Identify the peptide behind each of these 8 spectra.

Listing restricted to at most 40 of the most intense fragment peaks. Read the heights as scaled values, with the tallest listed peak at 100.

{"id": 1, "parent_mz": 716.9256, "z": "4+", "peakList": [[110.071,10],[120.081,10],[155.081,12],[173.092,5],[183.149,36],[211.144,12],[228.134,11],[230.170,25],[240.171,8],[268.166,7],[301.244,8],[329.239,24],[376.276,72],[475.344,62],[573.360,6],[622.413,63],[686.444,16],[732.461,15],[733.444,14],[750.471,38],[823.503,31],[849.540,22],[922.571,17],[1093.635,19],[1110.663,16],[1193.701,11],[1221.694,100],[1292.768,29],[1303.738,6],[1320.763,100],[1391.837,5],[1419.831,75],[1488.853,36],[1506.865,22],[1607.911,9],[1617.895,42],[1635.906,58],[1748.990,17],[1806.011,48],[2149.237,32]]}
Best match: (+229.16)-VPFIHVGNQVVSELGPIVQFVK(+229.16)
Probability correct: 0.99
Molecular formula: C130[13C]8H220N30[15N]2O33 | Theoretical neutral mass: 2863.6730 Da | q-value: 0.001 | Taxon: Homo sapiens | Measured neutral mass: 2863.673 Da
Fragment assignments: 376.276 is y1, 475.344 is y2, 622.413 is y3, 750.471 is y4, 849.540 is y5, 329.239 is b1, 573.360 is b3, 686.444 is b4, 823.503 is b5, 922.571 is b6, 1093.635 is b8, 1221.694 is b9, 1320.763 is b10, 1419.831 is b11, 1506.865 is b12, 1635.906 is b13, 1748.990 is b14, 1806.011 is b15, 732.461 is y4-H2O, 733.444 is y4-NH3, 1303.738 is b10-NH3, 1488.853 is b12-H2O, 1617.895 is b13-H2O, 301.244 is a1, 1193.701 is a9, 1292.768 is a10, 1391.837 is a11, 1607.911 is a13, 155.081 is int GP, 183.149 is int PI-CO, 211.144 is int PI, 228.134 is int QV, 268.166 is int LGP, 110.071 is immonium H, 120.081 is immonium F, 230.170 is whole tag

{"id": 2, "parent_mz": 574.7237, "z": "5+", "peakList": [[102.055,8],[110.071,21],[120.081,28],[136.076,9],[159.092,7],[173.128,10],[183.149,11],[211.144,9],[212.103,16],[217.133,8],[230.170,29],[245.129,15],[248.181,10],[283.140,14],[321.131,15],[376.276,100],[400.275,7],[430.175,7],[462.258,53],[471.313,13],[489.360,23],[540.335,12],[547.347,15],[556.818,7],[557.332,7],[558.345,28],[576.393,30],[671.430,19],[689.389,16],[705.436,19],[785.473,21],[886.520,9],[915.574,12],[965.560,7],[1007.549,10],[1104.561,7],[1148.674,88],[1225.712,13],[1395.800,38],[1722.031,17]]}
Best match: (+229.16)-AVASLNTPFIPANPNMSPLESIK(+229.16)
Probability correct: 0.99
Molecular formula: C124[13C]8H215N29[15N]2O37S | Theoretical neutral mass: 2868.5825 Da | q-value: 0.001 | Taxon: Homo sapiens | Measured neutral mass: 2868.582 Da
Fragment assignments: 376.276 is y1, 489.360 is y2, 576.393 is y3, 705.436 is y4, 915.574 is y6, 400.275 is b2, 471.313 is b3, 558.345 is b4, 671.430 is b5, 785.473 is b6, 886.520 is b7, 540.335 is b4-H2O, 965.560 is b8-H2O, 1225.712 is b10-H2O, 183.149 is int IP-CO, 211.144 is int IP, 212.103 is int NP, 217.133 is int PF-CO, 245.129 is int PF, 283.140 is int PAN, 430.175 is int PNMS, 102.055 is immonium E, 120.081 is immonium F, 230.170 is whole tag

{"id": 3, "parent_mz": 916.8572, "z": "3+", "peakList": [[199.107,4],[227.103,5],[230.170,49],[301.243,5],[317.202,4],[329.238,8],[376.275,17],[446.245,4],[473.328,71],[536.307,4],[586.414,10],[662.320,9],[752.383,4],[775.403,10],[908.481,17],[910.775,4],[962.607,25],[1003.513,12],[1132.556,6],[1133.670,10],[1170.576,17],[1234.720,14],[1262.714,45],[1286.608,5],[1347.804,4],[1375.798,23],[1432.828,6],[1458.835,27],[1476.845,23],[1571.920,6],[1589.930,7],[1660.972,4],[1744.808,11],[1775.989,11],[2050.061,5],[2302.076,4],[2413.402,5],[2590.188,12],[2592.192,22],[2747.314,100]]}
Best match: (+229.16)-K(+229.16)FLDGNELTLADC(+57.02)NLLPK(+229.16)
Probability correct: 0.98
Molecular formula: C115[13C]12H209N26[15N]3O35S | Theoretical neutral mass: 2747.5500 Da | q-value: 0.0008 | Taxon: Homo sapiens | Measured neutral mass: 2747.550 Da
Fragment assignments: 376.275 is y1, 473.328 is y2, 586.414 is y3, 962.607 is b4, 1133.670 is b6, 1262.714 is b7, 1375.798 is b8, 1476.845 is b9, 1589.930 is b10, 1660.972 is b11, 1775.989 is b12, 2050.061 is b14, 1458.835 is b9-H2O, 1571.920 is b10-H2O, 1234.720 is a7, 1347.804 is a8, 230.170 is whole tag

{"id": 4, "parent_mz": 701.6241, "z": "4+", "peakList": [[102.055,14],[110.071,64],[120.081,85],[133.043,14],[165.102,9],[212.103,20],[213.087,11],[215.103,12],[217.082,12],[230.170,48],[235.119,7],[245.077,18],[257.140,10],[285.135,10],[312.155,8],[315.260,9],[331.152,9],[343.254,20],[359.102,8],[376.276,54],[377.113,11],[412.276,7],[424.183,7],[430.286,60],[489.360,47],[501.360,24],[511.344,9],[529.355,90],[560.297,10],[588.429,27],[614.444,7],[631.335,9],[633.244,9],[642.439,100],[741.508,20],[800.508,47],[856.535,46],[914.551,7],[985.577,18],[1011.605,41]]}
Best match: (+229.16)-LSVLVDEFC(+57.02)SEFHPNPDVLK(+229.16)
Probability correct: 0.99
Molecular formula: C122[13C]8H201N27[15N]2O37S | Theoretical neutral mass: 2802.4668 Da | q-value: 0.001 | Taxon: Homo sapiens | Measured neutral mass: 2802.467 Da
Fragment assignments: 376.276 is y1, 489.360 is y2, 588.429 is y3, 800.508 is y5, 914.551 is y6, 1011.605 is y7, 343.254 is b1, 430.286 is b2, 529.355 is b3, 642.439 is b4, 741.508 is b5, 856.535 is b6, 985.577 is b7, 412.276 is b2-H2O, 511.344 is b3-H2O, 315.260 is a1, 501.360 is a3, 614.444 is a4, 212.103 is int PN, 213.087 is int PD, 215.103 is int VD, 217.082 is int SE, 235.119 is int HP, 245.077 is int DE, 257.140 is int FH-CO, 285.135 is int FH, 312.155 is int PDV, 359.102 is int C(+57.02)SE-H2O, 377.113 is int C(+57.02)SE, 424.183 is int PNPD, 102.055 is immonium E, 110.071 is immonium H, 120.081 is immonium F, 133.043 is immonium C(cam), 230.170 is whole tag

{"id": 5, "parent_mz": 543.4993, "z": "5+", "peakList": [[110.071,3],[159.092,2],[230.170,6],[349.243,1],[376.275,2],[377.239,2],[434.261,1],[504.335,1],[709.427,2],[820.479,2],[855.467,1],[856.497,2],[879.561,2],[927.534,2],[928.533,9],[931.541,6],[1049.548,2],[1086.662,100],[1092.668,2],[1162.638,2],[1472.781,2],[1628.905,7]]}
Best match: (+229.16)-FGQGVHHGLSEGWK(+229.16)ETEK(+229.16)
Probability correct: 0.90
Molecular formula: C114[13C]12H192N29[15N]3O34 | Theoretical neutral mass: 2712.4592 Da | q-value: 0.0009 | Taxon: Homo sapiens | Measured neutral mass: 2712.460 Da
Fragment assignments: 376.275 is y1, 1092.668 is y5, 377.239 is b1, 434.261 is b2, 855.467 is b6, 1049.548 is b8, 1162.638 is b9, 349.243 is a1, 110.071 is immonium H, 159.092 is immonium W, 230.170 is whole tag

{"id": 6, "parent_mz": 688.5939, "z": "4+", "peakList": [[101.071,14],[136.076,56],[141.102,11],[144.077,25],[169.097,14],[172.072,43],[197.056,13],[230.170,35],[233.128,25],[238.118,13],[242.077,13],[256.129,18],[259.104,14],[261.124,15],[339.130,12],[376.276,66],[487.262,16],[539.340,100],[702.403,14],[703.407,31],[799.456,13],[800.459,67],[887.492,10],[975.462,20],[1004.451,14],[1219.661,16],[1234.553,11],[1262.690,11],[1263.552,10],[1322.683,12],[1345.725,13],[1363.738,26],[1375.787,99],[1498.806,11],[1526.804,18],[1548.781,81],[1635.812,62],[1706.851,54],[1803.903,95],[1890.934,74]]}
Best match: (+229.16)-FNK(+229.16)NNEGTYYSPNYNPQSR
Probability correct: 0.90
Molecular formula: C116[13C]8H181N31[15N]2O38 | Theoretical neutral mass: 2750.3454 Da | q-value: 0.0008 | Taxon: Homo sapiens | Measured neutral mass: 2750.346 Da
Fragment assignments: 487.262 is y4, 975.462 is y8, 1262.690 is b7, 1363.738 is b8, 1526.804 is b9, 1345.725 is b8-H2O, 1498.806 is a9, 101.071 is immonium Q, 136.076 is immonium Y, 230.170 is whole tag

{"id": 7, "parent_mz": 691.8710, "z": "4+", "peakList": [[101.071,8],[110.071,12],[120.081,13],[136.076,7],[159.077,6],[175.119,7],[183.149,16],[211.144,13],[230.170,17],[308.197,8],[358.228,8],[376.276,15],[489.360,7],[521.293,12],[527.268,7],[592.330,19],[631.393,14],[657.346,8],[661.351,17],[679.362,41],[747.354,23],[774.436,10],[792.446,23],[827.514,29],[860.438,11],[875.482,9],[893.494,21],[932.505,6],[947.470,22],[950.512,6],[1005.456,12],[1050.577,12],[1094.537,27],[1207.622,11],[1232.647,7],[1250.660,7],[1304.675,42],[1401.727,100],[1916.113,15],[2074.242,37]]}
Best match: (+229.16)-QYASLTGTQALPPLFSLGYHQSR
Probability correct: 0.99
Molecular formula: C123[13C]4H195N32[15N]O36 | Theoretical neutral mass: 2763.4547 Da | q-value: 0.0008 | Taxon: Homo sapiens | Measured neutral mass: 2763.455 Da
Fragment assignments: 175.119 is y1, 527.268 is y4, 747.354 is y6, 860.438 is y7, 947.470 is y8, 1094.537 is y9, 1207.622 is y10, 1304.675 is y11, 1401.727 is y12, 358.228 is b1, 521.293 is b2, 592.330 is b3, 679.362 is b4, 792.446 is b5, 893.494 is b6, 950.512 is b7, 1250.660 is b10, 661.351 is b4-H2O, 774.436 is b5-H2O, 875.482 is b6-H2O, 932.505 is b7-H2O, 1232.647 is b10-H2O, 159.077 is int AS, 183.149 is int LP-CO, 211.144 is int LP, 308.197 is int LPP, 101.071 is immonium Q, 110.071 is immonium H, 120.081 is immonium F, 136.076 is immonium Y, 230.170 is whole tag

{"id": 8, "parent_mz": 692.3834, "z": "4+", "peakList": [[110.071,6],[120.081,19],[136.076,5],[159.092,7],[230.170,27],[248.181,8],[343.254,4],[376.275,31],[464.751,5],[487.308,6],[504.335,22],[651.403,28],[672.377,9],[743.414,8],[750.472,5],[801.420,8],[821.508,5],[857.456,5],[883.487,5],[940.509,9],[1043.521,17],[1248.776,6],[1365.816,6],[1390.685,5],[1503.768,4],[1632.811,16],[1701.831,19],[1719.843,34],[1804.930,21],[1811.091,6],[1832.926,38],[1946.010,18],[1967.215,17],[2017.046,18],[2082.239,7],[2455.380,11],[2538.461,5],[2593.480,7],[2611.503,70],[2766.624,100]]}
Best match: (+229.16)-ISSPTETERC(+57.02)IESLIAVFQK(+229.16)
Probability correct: 0.98
Molecular formula: C116[13C]8H206N28[15N]2O38S | Theoretical neutral mass: 2765.5039 Da | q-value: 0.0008 | Taxon: Homo sapiens | Measured neutral mass: 2765.504 Da
Fragment assignments: 376.275 is y1, 504.335 is y2, 651.403 is y3, 750.472 is y4, 821.508 is y5, 343.254 is b1, 1390.685 is b10, 1503.768 is b11, 1632.811 is b12, 1719.843 is b13, 1832.926 is b14, 1946.010 is b15, 2017.046 is b16, 487.308 is y2-NH3, 1701.831 is b13-H2O, 1804.930 is a14, 120.081 is immonium F, 230.170 is whole tag

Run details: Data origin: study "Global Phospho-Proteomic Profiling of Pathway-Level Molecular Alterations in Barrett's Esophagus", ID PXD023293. The biological material was derived from Homo sapiens. For digestion, trypsin was used. The spectra were recorded on Q Exactive HF-X. Where isotope peaks gave a fragment's charge, it was converted to its singly charged m/z.